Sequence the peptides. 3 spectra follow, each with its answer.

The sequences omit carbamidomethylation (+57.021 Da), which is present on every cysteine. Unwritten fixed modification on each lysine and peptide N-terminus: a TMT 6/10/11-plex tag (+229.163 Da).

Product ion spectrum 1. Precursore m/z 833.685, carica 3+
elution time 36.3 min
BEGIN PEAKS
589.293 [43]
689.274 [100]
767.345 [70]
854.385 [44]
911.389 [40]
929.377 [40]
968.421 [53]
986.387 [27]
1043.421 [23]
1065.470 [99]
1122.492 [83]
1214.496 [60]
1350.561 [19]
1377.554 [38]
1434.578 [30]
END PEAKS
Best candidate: NMGGPY(ph)GGGNYGPGGSGGSGGYGGR
Probability: 90%
Modifications: phosphorylation on Y6
Protein: Heterogeneous nuclear ribonucleoproteins A2/B1 (HNRNPA2B1, P22626)
Taxon: Homo sapiens
Order not fixed by the main ion series: N1-G4, P5-Y6, G9-N10, G17-R25
Marked peaks:
ion	m/z
b4	589.293
y9	767.345
y10	854.385
y11	911.389
b6	929.377
y12	968.421
b7	986.387
b8	1043.421
y13	1065.470
y14	1122.492
b10	1214.496
b11	1377.554
b12	1434.578

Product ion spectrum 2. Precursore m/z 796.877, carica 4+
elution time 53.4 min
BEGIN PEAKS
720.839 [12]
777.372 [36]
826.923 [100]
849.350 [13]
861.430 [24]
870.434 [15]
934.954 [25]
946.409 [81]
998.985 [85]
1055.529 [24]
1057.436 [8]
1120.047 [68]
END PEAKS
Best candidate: LGPGGLDDRY(ph)SLVSEQLEPAATSTY(ph)R
Probability: 90%
Modifications: phosphorylation on Y10 and phosphorylation on Y25
Protein: Plakophilin-3 (PKP3, Q9Y446)
Taxon: Homo sapiens
Order not fixed by the main ion series: L1-S11, A20-R26
Marked peaks:
ion	m/z
b11^2	720.839
b12^2	777.372
b13^2	826.923
y7	849.350
b14-H2O^2	861.430
b14^2	870.434
b15^2	934.954
y8	946.409
b16^2	998.985
b17^2	1055.529
y9-H2O	1057.436
b18^2	1120.047

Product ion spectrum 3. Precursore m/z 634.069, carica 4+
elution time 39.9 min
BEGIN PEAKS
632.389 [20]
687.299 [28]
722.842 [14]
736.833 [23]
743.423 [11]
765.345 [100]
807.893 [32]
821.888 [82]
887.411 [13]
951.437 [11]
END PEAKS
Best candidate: EDSARVY(ph)ENVGLMQQQK
Probability: 90%
Modifications: phosphorylation on Y7
Protein: Tyrosine-protein phosphatase non-receptor type 11 (PTPN11, Q06124)
Taxon: Homo sapiens
Order not fixed by the main ion series: E1-N9, Q15-K17
Marked peaks:
ion	m/z
y3	632.389
b9^2	687.299
b10^2	736.833
y4-NH3	743.423
b11^2	765.345
b12^2	821.888
b13^2	887.411
b14^2	951.437

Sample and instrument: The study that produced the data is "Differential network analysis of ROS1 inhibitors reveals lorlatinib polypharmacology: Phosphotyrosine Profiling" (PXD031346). The sample analysed here came from Homo sapiens. The study compares four ROS1 tyrosine kinase inhibitors in a ROS1-fusion-positive lung cancer cell line to explain why lorlatinib is more potent in cells. Cells were treated for 3 h with 100 nM of each inhibitor or DMSO, and phosphotyrosine peptides from all conditions were multiplexed with TMT 11-plex labels for quantitative phosphoproteomics and differential network analysis. Digested with trypsin. MS used: Q Exactive.